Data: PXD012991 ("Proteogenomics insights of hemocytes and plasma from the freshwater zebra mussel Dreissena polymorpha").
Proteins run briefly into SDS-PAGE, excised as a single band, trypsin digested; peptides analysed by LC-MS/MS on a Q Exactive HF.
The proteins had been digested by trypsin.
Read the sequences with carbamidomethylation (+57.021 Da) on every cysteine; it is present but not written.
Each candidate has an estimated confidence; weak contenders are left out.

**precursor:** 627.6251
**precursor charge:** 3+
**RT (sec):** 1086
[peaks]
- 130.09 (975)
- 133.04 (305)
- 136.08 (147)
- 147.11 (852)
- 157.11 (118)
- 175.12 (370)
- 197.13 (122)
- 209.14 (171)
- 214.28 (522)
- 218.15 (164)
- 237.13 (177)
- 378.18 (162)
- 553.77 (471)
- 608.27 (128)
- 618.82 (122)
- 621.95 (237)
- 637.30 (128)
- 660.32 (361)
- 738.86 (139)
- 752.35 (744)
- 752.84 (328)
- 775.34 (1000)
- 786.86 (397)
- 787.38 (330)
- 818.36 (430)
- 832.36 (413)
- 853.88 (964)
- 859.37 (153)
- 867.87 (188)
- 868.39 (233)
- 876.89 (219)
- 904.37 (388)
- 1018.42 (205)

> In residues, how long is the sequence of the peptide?
15 residues.

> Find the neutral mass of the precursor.
Result 1879.853 Da; calc: (m/z − 1.00728) × 3.

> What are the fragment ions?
[(775.34, "b(6)+"), (130.09, "y(1)-NH3+"), (853.88, "y(14)-H2O++"), (147.11, "y(1)+"), (752.35, "b(12)++"), (553.77, "y(9)++"), (832.36, "b(13)++"), (904.37, "b(7)+"), (660.32, "b(5)+"), (133.04, "C(cam) immonium"), (621.95, "p-NH3+++"), (1018.42, "b(8)+"), (867.87, "b(14)++"), (218.15, "y(2)+"), (378.18, "y(3)+"), (859.37, "b(14)-NH3++"), (637.30, "b(10)++"), (608.27, "y(5)+")]

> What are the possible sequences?
RLTCEDENVRTECAK
How sure: near certain
Close rivals: -

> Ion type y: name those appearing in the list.
y1, y2, y3, y5 and y9.

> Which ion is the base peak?
m/z 775.34 = b(6)+; the first 6 residues (RLTCED), charge 1+.

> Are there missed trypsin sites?
2, C-terminal to R1 and R10.

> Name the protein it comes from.
Proline iminopeptidase (DPMN_057837, A0A9D4HFD0), residues 211 to 225.